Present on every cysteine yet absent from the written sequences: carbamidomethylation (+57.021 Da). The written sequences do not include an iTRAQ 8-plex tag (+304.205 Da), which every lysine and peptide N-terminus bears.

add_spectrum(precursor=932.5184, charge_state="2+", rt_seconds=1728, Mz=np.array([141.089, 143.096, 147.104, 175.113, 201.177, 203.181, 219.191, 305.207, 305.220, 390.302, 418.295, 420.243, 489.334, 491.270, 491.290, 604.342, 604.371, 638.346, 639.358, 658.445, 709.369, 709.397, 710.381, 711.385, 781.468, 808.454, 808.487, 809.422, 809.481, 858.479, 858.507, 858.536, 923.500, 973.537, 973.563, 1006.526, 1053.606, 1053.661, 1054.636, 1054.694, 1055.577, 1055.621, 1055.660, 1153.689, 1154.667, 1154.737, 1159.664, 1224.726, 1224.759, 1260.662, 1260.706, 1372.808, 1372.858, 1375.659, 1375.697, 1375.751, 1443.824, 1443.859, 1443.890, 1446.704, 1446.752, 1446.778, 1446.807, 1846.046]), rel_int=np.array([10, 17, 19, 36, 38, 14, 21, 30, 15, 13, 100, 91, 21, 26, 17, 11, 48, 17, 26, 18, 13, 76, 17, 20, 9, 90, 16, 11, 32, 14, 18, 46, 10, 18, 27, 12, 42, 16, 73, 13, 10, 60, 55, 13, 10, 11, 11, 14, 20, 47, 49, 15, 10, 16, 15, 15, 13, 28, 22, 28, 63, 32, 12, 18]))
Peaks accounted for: y8 (858.507); y9 (973.537); y12 (1260.662); y13 (1375.659); y14 (1446.704); b1 (418.295); b2 (489.334); b3 (604.371); a1 (390.302); parent-H2O++ (923.500)
Top hit: IADTADDAETLGVIR - fairly high
Elemental formula: C72[13C]7H134N21[15N]O29
Error: +17.7 ppm
Share of listed intensity explained: 18%
Bond coverage: 5 of 14
Species: Arachis hypogaea

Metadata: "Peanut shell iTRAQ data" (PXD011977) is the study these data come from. Organism of origin: Arachis hypogaea. The sample: run type: fraction series; material: shell; extract: high-pH reversed-phase peptide fraction; itraq channels: mixed treatment conditions. Digestion was done with trypsin. The instrument used was TripleTOF 5600.